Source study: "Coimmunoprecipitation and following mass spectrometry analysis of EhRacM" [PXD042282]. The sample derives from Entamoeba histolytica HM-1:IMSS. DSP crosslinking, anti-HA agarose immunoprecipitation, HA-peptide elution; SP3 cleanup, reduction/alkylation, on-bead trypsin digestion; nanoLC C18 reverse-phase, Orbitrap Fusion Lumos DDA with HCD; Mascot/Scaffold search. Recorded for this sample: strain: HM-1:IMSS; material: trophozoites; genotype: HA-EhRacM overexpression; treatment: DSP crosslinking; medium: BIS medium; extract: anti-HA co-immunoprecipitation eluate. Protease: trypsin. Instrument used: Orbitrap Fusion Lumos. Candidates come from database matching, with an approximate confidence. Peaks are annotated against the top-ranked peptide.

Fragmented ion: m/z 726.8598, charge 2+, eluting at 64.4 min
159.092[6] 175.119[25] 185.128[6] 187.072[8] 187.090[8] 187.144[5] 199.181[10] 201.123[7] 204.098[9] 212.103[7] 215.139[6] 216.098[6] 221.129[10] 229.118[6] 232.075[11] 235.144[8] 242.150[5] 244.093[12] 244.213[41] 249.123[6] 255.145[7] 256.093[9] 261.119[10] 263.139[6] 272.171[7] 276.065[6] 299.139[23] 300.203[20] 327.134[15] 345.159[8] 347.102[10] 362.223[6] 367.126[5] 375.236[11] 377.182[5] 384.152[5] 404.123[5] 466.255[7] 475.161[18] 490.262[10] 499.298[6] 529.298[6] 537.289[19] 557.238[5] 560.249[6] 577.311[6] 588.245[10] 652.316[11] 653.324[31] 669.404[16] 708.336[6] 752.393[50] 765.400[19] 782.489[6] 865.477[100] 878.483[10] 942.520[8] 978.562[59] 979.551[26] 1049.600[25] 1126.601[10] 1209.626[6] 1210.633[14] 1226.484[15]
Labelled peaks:
175.119,y1
375.236,y3
490.262,y4
653.324,y5
752.393,y6
865.477,y7
978.562,y8
1049.600,y9
1209.626,y10
244.093,b3
404.123,b4
475.161,b5
588.245,b6
216.098,a3
560.249,a6
185.128,int AI
187.072,int AD
201.123,int VT
232.075,int C[Carbamidomethyl]A
235.144,int VY-CO
263.139,int VY
276.065,int DC[Carbamidomethyl]
345.159,int C[Carbamidomethyl]AI
347.102,int ADC[Carbamidomethyl]
Putative peptide: GADC[Carbamidomethyl]AIIVYDVTR - high
Chemical formula: C62H101N17O21S
Share of listed intensity explained: 51%
Backbone bonds with an ion: 9 of 12
Protein match: Rab family GTPase (EHI_040310, A0A8U0WPB0)
Protein's organism: Entamoeba histolytica
Measured neutral mass: 1451.705 Da
Order taken from the database: G1-D3, V11-T12
Apparently also in the isolation window: YYFTIIDAPGHR (2+, m/z 726.87): b2 327.134, y4 466.255, y5 537.289, y6 652.316, y7 765.400, y8 878.483, y10 1126.601